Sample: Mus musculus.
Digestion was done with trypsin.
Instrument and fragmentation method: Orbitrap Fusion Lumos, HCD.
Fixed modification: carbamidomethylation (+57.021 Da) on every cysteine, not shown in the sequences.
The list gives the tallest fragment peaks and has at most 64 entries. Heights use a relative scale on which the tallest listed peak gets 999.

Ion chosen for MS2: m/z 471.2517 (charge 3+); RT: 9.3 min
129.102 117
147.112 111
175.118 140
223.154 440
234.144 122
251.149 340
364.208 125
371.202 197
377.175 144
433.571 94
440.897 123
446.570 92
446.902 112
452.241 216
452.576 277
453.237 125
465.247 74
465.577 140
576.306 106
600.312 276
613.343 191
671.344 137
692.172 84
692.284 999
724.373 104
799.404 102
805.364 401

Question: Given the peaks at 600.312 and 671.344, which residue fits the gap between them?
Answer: The interval measures 71.032 and matches alanine (A), residue mass 71.037.

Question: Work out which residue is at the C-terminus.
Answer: The residue is lysine (K).

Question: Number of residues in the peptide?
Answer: 11 residues in total.

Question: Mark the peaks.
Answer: 129.102 = y(1)-H2O, 147.112 = y(1), 234.144 = y(2), 371.202 = y(3), 465.247 = p-H2O+++, 465.577 = p-NH3+++, 600.312 = b(5), 613.343 = y(4), 671.344 = b(6), 724.373 = y(5)-NH3, 799.404 = b(7)

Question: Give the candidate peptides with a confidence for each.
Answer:
* SRIDQAQK(gg)HSK | 0.99

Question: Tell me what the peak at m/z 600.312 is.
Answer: The ion at m/z 600.312 is b(5), corresponding to the first 5 residues (SRIDQ), charge 1+.

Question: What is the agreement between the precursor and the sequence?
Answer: Against the calculated m/z of 471.2515, the error is +0.4 ppm.

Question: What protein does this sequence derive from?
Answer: Troponin T, fast skeletal muscle (Tnnt3, Q9QZ47), residues 247 to 257.

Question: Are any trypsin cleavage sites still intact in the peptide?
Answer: The count is 1, after R2.